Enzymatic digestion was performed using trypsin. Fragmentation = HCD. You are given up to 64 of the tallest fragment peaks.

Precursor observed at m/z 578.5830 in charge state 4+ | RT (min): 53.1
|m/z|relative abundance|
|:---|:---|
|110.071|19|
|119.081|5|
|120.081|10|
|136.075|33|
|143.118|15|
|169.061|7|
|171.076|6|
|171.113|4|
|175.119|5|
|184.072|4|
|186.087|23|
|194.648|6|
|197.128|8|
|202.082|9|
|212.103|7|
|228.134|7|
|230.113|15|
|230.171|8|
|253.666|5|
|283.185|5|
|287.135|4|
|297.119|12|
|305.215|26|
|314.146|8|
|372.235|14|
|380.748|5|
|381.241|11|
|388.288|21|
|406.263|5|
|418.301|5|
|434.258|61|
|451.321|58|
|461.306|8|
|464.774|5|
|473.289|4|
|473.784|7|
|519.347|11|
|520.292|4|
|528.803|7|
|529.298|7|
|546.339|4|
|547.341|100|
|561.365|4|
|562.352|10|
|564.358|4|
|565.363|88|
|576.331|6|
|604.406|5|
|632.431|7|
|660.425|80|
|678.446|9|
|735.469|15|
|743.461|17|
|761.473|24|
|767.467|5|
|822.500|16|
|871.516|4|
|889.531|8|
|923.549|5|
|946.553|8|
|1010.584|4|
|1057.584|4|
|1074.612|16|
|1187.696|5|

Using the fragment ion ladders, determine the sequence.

The precursor at m/z 578.5830, charge 4+, has a neutral mass of 2310.303 Da.

The y series is read from the C-terminus and starts from water plus a proton (19.018):
y1 451.321: +432.303 = K(+304.21)
y2 565.363: +114.042 = N
y3 678.446: +113.083 = L/I
y4 735.469: +57.023 = G
y5 822.500: +87.031 = S
y6 923.549: +101.049 = T
y7 1010.584: +87.035 = S
Interval from the last y ion to the full peptide (MH+): 1300.73 = an unread stretch

The b series is read from the N-terminus and starts from a proton (1.007):
b1 434.258: +433.251 = E with the terminal +304.21
b2 547.341: +113.083 = L/I
b3 660.425: +113.084 = L/I
b4 761.473: +101.048 = T
b5 889.531: +128.058 = Q
b6 946.553: +57.022 = G
b7 1074.612: +128.059 = Q
b8 1187.696: +113.084 = L/I

Across the two ladders, b 1187.696 to the complement of y 1010.584: 114.04 = N

Record: peptide [+304.2071]-EILTQGQINSTSGLNK[+304.2071], matched; mass 2310.304 Da, calculated. The mass differences alone cannot distinguish L from I.

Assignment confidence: confident, 99%
Marked peaks:
143.118 int GL-CO
171.113 int GL
184.072 int NS-H2O
186.087 int QG
202.082 int NS
212.103 int TQ-H2O
228.134 int IN
230.113 int TQ
283.185 y2++
287.135 int TQG
305.215 whole tag
314.146 int QGQ
406.263 a1
434.258 b1
451.321 y1
519.347 a2
547.341 b2
565.363 y2
632.431 a3
660.425 b3
678.446 y3
735.469 y4
743.461 b4-H2O
761.473 b4
822.500 y5
871.516 b5-H2O
889.531 b5
923.549 y6
946.553 b6
1010.584 y7
1057.584 b7-NH3
1074.612 b7
1187.696 b8